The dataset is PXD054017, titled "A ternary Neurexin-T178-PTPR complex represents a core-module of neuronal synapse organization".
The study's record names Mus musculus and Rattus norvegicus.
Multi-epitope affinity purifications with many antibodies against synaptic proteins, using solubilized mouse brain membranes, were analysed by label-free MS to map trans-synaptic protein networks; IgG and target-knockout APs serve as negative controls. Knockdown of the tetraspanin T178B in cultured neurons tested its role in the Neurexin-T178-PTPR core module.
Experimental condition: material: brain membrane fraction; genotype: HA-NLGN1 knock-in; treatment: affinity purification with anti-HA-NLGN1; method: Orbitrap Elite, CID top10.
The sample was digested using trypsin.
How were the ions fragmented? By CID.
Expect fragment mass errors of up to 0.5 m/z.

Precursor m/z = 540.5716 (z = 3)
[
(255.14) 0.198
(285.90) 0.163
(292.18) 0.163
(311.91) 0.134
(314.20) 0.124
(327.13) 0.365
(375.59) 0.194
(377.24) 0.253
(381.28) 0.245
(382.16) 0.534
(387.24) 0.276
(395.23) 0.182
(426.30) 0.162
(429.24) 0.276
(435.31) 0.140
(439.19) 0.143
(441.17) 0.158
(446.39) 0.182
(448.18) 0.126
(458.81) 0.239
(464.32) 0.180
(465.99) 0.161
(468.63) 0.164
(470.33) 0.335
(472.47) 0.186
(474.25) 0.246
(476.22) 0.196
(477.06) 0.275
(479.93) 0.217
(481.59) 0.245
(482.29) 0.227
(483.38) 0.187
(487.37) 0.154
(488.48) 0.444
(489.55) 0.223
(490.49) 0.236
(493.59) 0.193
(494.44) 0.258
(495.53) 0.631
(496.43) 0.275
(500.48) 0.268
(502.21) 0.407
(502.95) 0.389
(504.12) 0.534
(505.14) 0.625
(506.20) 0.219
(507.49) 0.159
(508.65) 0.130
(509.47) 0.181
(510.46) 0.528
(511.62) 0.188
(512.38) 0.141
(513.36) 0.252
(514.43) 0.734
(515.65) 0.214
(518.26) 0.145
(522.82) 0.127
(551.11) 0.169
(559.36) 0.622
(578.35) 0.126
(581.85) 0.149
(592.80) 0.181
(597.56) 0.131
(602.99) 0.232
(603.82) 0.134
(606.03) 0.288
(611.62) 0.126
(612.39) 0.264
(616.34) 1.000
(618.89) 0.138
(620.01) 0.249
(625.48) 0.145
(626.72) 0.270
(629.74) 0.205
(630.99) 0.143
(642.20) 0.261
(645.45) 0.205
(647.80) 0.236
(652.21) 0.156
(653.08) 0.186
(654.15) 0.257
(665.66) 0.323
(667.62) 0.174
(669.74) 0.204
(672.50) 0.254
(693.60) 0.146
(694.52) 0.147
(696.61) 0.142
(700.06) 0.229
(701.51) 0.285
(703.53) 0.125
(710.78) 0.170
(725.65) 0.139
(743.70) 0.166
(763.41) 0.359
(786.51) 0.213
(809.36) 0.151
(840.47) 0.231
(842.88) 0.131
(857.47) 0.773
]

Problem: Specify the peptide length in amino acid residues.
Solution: The peptide is 15 residues long.

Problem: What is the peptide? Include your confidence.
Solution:
#1 WVEENAGAFGGDPDR (confident)

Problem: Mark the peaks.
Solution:
- 382.16: y(7)(2+)
- 387.24: y(3)
- 429.24: b(8)(2+)
- 446.39: y(9)(2+)
- 502.21: y(4)
- 502.95: b(9)(2+)
- 559.36: y(5)
- 616.34: y(6)
- 665.66: b(13)(2+)
- 763.41: y(7)
- 857.47: b(8)

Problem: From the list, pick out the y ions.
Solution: y3, y4, y5, y6, y7 and y9.